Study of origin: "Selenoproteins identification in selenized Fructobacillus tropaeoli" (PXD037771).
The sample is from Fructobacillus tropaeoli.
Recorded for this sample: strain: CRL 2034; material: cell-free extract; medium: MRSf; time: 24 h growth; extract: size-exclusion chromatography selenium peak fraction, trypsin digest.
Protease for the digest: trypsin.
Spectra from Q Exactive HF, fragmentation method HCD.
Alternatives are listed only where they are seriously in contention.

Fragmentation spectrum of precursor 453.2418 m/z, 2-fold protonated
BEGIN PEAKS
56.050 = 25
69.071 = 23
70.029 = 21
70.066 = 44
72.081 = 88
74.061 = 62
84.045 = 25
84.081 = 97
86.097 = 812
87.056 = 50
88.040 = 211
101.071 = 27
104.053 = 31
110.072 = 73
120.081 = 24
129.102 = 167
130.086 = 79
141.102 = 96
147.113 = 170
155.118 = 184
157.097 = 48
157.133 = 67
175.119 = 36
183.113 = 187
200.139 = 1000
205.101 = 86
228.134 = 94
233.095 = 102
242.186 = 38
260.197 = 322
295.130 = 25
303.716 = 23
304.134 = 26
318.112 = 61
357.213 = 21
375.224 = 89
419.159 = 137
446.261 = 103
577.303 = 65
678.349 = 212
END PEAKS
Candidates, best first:
1. NITMADLK (confidence 99%)
Modifications: none
Calculated monoisotopic mass: 904.4688 Da
Precursor mass error: +0.3 ppm
Matched intensity: 80%
Backbone bonds with an ion: 6 of 7
Protein match: Phenylalanine--tRNA ligase alpha subunit (pheS, A0A3F3HGZ0)
Position in protein: 226-233
Measured neutral mass: 904.469 Da
Fragment ions:
- y1, 147.113
- y2, 260.197
- y3, 375.224
- y4, 446.261
- y5, 577.303
- y6, 678.349
- b2, 228.134
- y1-H2O, 129.102
- y1-NH3, 130.086
- y2-H2O, 242.186
- y3-H2O, 357.213
- a1, 87.056
- a2, 200.139
- int TM-CO, 205.101
- int TM, 233.095
- int TMA, 304.134
- int MAD, 318.112
- int TMAD, 419.159
- T immonium, 74.061
- K-NH3 immonium, 84.081
- L/I immonium, 86.097
- D immonium, 88.040
- M immonium, 104.053